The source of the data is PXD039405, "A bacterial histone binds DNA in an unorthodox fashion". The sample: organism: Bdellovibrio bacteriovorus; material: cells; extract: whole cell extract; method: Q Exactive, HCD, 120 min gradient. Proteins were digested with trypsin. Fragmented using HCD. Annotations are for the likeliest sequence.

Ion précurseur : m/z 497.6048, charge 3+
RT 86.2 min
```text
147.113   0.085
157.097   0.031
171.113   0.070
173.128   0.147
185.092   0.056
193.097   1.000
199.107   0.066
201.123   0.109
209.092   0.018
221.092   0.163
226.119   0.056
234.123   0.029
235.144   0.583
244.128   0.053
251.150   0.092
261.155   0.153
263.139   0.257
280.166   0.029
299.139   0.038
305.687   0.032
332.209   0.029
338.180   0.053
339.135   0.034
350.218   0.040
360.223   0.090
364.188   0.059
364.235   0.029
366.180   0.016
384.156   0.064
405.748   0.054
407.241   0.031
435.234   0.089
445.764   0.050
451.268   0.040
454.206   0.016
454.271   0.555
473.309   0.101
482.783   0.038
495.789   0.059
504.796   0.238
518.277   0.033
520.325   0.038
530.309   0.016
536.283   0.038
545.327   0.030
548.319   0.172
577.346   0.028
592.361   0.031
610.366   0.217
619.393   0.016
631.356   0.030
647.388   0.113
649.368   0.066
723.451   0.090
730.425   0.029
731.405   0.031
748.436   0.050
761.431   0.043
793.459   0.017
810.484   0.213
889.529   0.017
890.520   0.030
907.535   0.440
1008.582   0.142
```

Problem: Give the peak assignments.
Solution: 147.113 is y1 +K; 261.155 is y2 +N; 360.223 is y3 +V; 473.309 is y4 +L; 610.366 is y5 +H; 305.687 is y5^2+; 723.451 is y6 +I; 810.484 is y7 +S; 405.748 is y7^2+; 907.535 is y8 +P; 454.271 is y8^2+; 1008.582 is y9 +T; 504.796 is y9^2+; 221.092 is b2 +GY; 384.156 is b3 +Y; 244.128 is y2-NH3; 793.459 is y7-NH3; 889.529 is y8-H2O; 495.789 is y9-H2O^2+; 545.327 is y10-H2O^2+; 193.097 is a2; 157.097 is internal PS-CO; 171.113 is internal TP-CO; 173.128 is internal VT-CO; 185.092 is internal PS; 199.107 is internal TP; 201.123 is internal VT; 235.144 is internal YV-CO; 251.150 is internal IH; 263.139 is internal YV; 338.180 is internal SIH; 350.218 is internal HLV; 364.188 is internal YVT; 364.235 is internal IHL; 435.234 is internal PSIH; 451.268 is internal SIHL; 548.319 is internal PSIHL; 647.388 is internal PSIHLV

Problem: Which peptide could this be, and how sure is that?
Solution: GYYVTPSIHLVNK
Reliability: firm, 99%
Runners-up: none in contention

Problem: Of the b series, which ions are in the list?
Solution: b2 and b3.

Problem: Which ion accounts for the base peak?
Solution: mz=193.097; ion=a2; description=the first 2 residues (GY), charge 1+, minus CO